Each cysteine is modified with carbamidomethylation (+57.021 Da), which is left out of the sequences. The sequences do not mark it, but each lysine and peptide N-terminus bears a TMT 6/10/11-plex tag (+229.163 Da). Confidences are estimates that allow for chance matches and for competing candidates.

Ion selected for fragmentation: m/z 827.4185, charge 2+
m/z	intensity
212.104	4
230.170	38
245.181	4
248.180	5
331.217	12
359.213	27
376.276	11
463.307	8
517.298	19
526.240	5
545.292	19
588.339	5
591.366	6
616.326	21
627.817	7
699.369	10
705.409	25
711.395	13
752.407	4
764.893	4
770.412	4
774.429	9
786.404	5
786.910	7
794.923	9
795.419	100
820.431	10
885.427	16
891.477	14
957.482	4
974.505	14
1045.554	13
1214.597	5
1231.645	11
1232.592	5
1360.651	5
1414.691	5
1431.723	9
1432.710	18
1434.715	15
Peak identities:
* 230.170 = whole tag
* 331.217 = a1
* 359.213 = b1
* 376.276 = y1
* 463.307 = y2
* 517.298 = a2
* 545.292 = b2
* 588.339 = a3
* 591.366 = y3
* 616.326 = b3
* 699.369 = b4-CH4SO
* 705.409 = y4
* 795.419 = precursor-CH4SO^2
* 820.431 = y5
* 885.427 = b6-CH4SO
* 891.477 = y6
* 974.505 = y7-CH4SO
* 1045.554 = y8-CH4SO
Best candidate: EWAM(ox)ADNQSK
How sure: 99%
Precursor error: -0.6 ppm
Share of listed intensity explained: 70%
Organism: Homo sapiens
Observed mass: 1652.822 Da

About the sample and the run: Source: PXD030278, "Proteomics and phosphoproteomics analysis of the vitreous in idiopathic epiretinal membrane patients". The sample analysed here came from Homo sapiens. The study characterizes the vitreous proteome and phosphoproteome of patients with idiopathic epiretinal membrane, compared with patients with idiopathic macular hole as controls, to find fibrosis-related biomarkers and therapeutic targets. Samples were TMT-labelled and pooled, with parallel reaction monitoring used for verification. Sample details: material: vitreous humor. The peptides come from proteins digested with trypsin. The mass spectrometer used was Orbitrap Exploris 480, with HCD as the fragmentation method.